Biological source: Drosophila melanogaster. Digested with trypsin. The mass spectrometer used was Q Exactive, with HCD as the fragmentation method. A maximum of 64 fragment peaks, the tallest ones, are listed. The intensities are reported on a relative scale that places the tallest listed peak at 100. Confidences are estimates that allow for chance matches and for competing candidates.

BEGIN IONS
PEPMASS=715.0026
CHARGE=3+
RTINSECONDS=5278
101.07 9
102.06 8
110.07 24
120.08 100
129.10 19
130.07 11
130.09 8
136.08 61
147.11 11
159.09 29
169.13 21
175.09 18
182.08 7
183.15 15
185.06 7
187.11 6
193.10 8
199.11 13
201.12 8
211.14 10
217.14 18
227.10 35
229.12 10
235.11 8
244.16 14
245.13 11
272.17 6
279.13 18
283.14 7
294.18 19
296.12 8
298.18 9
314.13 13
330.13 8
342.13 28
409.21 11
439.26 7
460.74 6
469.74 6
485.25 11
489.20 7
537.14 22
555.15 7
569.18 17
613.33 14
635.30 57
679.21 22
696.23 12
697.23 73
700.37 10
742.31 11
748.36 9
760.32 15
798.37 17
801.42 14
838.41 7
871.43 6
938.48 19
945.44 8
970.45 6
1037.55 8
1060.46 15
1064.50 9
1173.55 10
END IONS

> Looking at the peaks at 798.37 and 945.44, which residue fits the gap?
Delta = 147.07; match: phenylalanine (F) (residue mass 147.07).

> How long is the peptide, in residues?
It contains 18 residues.

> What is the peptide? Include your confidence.
1) LMSDPESPIIDFYPEDFK	0.99

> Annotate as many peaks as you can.
imm(E) 102.06; imm(F) 120.08; y1-18 129.10; y1-17 130.09; imm(Y) 136.08; y1 147.11; a2 217.14; b2 245.13; y2 294.18; int. PES-18 296.12; int. SPI 298.18; int. PES 314.13; int. DPE 342.13; y3 409.21; int. PIID 439.26; int. PEDF 489.20; y5 635.30; b7-18 742.31; b7 760.32; y6 798.37; y7 945.44; b9 970.45; y8 1060.46; y9 1173.55